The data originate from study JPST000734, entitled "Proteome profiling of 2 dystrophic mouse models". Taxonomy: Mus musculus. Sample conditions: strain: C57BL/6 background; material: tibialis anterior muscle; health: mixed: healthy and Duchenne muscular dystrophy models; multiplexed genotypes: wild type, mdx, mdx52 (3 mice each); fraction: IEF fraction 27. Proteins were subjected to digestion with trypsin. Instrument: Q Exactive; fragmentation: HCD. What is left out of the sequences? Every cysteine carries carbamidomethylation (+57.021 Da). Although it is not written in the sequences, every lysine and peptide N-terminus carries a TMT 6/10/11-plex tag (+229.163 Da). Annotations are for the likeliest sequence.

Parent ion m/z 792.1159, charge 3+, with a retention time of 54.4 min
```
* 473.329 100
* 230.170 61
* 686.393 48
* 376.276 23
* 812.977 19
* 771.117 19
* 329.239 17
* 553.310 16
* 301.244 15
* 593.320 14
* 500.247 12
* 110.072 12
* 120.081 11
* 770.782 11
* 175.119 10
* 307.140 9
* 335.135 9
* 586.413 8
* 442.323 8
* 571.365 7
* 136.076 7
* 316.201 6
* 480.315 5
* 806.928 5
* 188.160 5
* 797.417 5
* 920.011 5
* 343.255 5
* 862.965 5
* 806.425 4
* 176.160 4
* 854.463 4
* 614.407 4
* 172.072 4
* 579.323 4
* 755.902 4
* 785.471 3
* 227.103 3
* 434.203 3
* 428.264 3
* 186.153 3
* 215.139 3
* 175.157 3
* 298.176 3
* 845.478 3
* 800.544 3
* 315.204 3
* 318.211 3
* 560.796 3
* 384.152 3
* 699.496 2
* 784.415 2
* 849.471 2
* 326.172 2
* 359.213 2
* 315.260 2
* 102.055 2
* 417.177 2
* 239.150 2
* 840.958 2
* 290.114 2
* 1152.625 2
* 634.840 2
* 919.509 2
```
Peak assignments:
ion	m/z
y_1+	376.276
y_2+	473.329
y_3+	586.413
y_4+	699.496
y_5+	800.544
b_1+	329.239
b_2+	442.323
b_3+	571.365
b_4+	686.393
b_8++	593.320
a_1+	301.244
precursor-CH4SO+++	770.782
int TL	215.139
int EDVR	500.247
E immonium	102.055
tag ion	230.170
precursor-CH4SO+++ 13C	771.117
Peptide call: VLEDVREDM(ox)LETLIPK
Confidence in the match: high, 99%
Mods: oxidation on M9
Monoisotopic mass: 2373.3231 Da
Matched intensity: 61%
Cleavages seen: 10 of 15
From protein: G-patch domain and KOW motifs-containing protein (Gpkow, Q56A08)
Location: 413-428
Species: Mus musculus
Residues whose order the peaks leave open: V5-D8, M9-E11